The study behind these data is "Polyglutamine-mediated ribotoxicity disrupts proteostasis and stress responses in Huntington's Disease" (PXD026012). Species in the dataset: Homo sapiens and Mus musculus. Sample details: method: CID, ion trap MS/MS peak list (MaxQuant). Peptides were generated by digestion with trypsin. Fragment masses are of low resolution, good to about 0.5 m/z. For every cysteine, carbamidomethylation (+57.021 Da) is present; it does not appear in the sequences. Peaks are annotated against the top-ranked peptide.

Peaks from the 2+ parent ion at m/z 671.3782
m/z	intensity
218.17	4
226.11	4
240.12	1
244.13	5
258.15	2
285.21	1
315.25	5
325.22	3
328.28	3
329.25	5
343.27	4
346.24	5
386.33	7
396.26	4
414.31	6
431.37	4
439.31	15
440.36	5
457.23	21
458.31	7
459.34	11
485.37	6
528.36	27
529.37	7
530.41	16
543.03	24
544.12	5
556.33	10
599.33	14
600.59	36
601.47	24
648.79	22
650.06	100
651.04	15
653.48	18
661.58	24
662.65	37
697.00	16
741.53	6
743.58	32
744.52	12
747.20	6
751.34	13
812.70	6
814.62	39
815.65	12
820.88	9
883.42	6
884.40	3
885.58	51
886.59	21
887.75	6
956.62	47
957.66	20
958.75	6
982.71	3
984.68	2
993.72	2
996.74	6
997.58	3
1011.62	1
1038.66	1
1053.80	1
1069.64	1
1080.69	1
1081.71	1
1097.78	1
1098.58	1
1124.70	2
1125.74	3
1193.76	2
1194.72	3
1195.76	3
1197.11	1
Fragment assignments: y2 +AK 218.17, y3 +P 315.25, y4 +A 386.33, y6 +AA 528.36, y9 +TQK 885.58, b8 814.62, b10 +AA 956.62, b13 +APA 1195.76, y12-NH3 1125.74, b3-NH3 240.12, a6 530.41, b5-H2O or y5-H2O 439.31, b5 or y5 457.23, p-H2O 2+ 662.65, y6 isotope 529.37, b8 isotope 815.65, y9 isotope 886.59, b10 isotope 957.66
Interpretation: AQGLSTQKAAAPAK, probable, 95%
PTMs: none
Precursor error: +0.5 ppm
Share of listed intensity explained: 39%
Backbone bonds with an ion: 6 of 13
Organism: Mus musculus
Stretches of unproven order: A1-S5, T6-K8